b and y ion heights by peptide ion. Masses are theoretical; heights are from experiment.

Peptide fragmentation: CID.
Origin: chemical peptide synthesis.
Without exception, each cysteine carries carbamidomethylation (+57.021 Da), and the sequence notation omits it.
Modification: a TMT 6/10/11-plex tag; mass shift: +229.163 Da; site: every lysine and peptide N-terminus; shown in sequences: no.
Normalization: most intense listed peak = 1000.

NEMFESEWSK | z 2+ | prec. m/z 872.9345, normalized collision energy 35
* 1401.656[220] [y(9)]
* 1369.593[210] [b(9)]
* 1282.561[250] [b(8)]
* 1272.613[600] [y(8)]
* 1141.573[770] [y(7)]
* 1096.482[880] [b(7)]
* 994.504[560] [y(6)]
* 967.439[320] [b(6)]
* 880.407[430] [b(5)]
* 865.462[530] [y(5)]
* 778.430[330] [y(4)]
* 751.365[640] [b(4)]
* 701.332[80] [y(9) 2+]
* 649.387[1000] [y(3)]
* 604.296[720] [b(3)]
* 473.256[860] [b(2)]
* 463.308[430] [y(2)]
* 433.234[20] [y(5) 2+]
* 376.276[490] [y(1)]
* 344.213[280] [b(1)]

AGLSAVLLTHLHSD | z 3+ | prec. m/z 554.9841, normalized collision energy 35
* 1055.666[37] [b(9)]
* 954.619[74] [b(8)]
* 935.495[222] [y(8)]
* 841.534[444] [b(7)]
* 822.410[444] [y(7)]
* 765.454[37] [b(13) 2+]
* 728.450[1000] [b(6)]
* 721.938[741] [b(12) 2+]
* 709.326[629] [y(6)]
* 681.872[37] [y(13) 2+]
* 653.408[704] [b(11) 2+]
* 629.382[778] [b(5)]
* 608.279[296] [y(5)]
* 596.820[296] [y(11) 2+]
* 558.345[37] [b(4)]
* 517.785[333] [y(9) 2+]
* 471.220[296] [y(4)]
* 468.251[259] [y(8) 2+]
* 411.709[111] [y(7) 2+]
* 358.136[185] [y(3)]
* 355.167[111] [y(6) 2+]
* 304.643[37] [y(5) 2+]
* 301.207[37] [b(1)]
* 221.077[148] [y(2)]

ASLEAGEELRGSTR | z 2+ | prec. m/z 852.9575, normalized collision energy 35
* 1530.796[222] [b(13)]
* 1429.748[44] [b(12)]
* 1404.708[67] [y(13)]
* 1342.716[67] [b(11)]
* 1317.676[22] [y(12)]
* 1285.695[222] [b(10)]
* 1204.592[67] [y(11)]
* 1129.594[111] [b(9)]
* 1075.549[533] [y(10)]
* 1016.510[755] [b(8)]
* 1004.512[100] [y(9)]
* 947.490[33] [y(8)]
* 887.467[578] [b(7)]
* 818.448[411] [y(7)]
* 765.902[378] [b(13) 2+]
* 758.425[222] [b(6)]
* 715.378[67] [b(12) 2+]
* 702.857[144] [y(13) 2+]
* 701.403[289] [b(5)]
* 689.405[511] [y(6)]
* 671.862[111] [b(11) 2+]
* 659.341[111] [y(12) 2+]
* 643.351[144] [b(10) 2+]
* 630.366[1000] [b(4)]
* 602.799[156] [y(11) 2+]
* 576.321[33] [y(5)]
* 538.278[122] [y(10) 2+]
* 502.760[33] [y(9) 2+]
* 501.323[211] [b(3)]
* 474.249[44] [y(8) 2+]
* 420.220[267] [y(4)]
* 388.239[133] [b(2)]
* 363.199[22] [y(3)]
* 301.207[122] [b(1)]

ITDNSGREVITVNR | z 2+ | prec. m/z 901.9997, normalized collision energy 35
* 1628.880[265] [b(13)]
* 1415.769[20] [b(11)]
* 1314.721[82] [b(10)]
* 1244.671[306] [y(11)]
* 1201.637[41] [b(9)]
* 1130.628[61] [y(10)]
* 1102.569[61] [b(8)]
* 986.574[82] [y(8)]
* 973.526[41] [b(7)]
* 830.473[82] [y(7)]
* 817.425[102] [b(6)]
* 814.944[245] [b(13) 2+]
* 757.922[61] [b(12) 2+]
* 730.876[41] [y(13) 2+]
* 708.388[20] [b(11) 2+]
* 701.430[245] [y(6)]
* 680.352[61] [y(12) 2+]
* 673.372[61] [b(4)]
* 657.864[20] [b(10) 2+]
* 622.839[1000] [y(11) 2+]
* 602.362[82] [y(5)]
* 559.329[612] [b(3)]
* 522.301[20] [y(9) 2+]
* 489.278[41] [y(4)]
* 487.267[41] [b(7) 2+]
* 444.302[41] [b(2)]
* 343.254[41] [b(1)]
* 289.162[20] [y(2)]

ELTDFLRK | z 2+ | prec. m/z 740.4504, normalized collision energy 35
* 1121.688[140] [y(7)]
* 1104.625[180] [b(7)]
* 1008.604[100] [y(6)]
* 948.524[70] [b(6)]
* 907.556[70] [y(5)]
* 835.440[70] [b(5)]
* 792.529[850] [y(4)]
* 688.371[1000] [b(4)]
* 645.461[70] [y(3)]
* 573.345[120] [b(3)]
* 561.348[590] [y(7) 2+]
* 552.816[90] [b(7) 2+]
* 532.377[40] [y(2)]
* 504.806[20] [y(6) 2+]
* 472.297[100] [b(2)]
* 454.282[30] [y(5) 2+]
* 396.768[240] [y(4) 2+]
* 376.276[300] [y(1)]
* 359.213[190] [b(1)]

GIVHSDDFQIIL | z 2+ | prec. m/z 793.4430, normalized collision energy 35
* 1341.700[20] [b(10)]
* 1228.616[40] [b(9)]
* 1100.557[50] [b(8)]
* 953.489[40] [b(7)]
* 838.462[20] [b(6)]
* 727.896[840] [b(11) 2+]
* 723.435[20] [b(5)]
* 671.354[1000] [b(10) 2+]
* 636.403[50] [b(4)]
* 614.812[900] [b(9) 2+]
* 550.782[60] [b(8) 2+]
* 499.344[30] [b(3)]
* 477.248[30] [b(7) 2+]